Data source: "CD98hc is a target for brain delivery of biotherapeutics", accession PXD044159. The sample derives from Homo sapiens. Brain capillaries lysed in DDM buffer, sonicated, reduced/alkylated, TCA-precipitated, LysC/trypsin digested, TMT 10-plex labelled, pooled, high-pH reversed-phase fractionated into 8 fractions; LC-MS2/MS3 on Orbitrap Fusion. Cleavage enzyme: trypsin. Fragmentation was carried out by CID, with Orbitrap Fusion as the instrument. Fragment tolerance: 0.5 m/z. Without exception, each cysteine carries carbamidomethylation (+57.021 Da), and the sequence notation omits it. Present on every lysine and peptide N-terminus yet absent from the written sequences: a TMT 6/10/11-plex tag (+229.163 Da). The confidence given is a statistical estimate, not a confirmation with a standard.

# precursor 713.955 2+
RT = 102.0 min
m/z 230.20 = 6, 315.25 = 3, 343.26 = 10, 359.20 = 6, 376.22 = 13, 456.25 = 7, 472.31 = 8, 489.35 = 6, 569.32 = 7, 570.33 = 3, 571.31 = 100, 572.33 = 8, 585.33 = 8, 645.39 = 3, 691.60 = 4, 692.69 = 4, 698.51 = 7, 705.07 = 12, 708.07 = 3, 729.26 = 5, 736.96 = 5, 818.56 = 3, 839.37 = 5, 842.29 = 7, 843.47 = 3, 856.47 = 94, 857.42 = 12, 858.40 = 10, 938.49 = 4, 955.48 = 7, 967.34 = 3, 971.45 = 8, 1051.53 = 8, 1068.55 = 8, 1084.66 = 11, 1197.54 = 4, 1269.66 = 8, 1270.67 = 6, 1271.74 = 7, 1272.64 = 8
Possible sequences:
1. IIDPNGVIK (0.99)
PTMs: only the fixed ones
Monoisotopic mass: 1425.8961 Da
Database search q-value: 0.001
Organism: Homo sapiens
Specificity: one end was not made by the enzyme
Residues the ladder does not order: P4-N5, G6-V7
Peak annotations:
a1 315.25
b1 343.26
y1-NH3 359.20
y1 376.22
b2 456.25
y2-NH3 472.31
y2 489.35
b3 571.31
b3 isotope 572.33
y4 645.39
precursor-H2O++ 705.07
y6 856.47
y6 isotope 857.42
b7 938.49
y7 971.45
b8 1051.53
y8 1084.66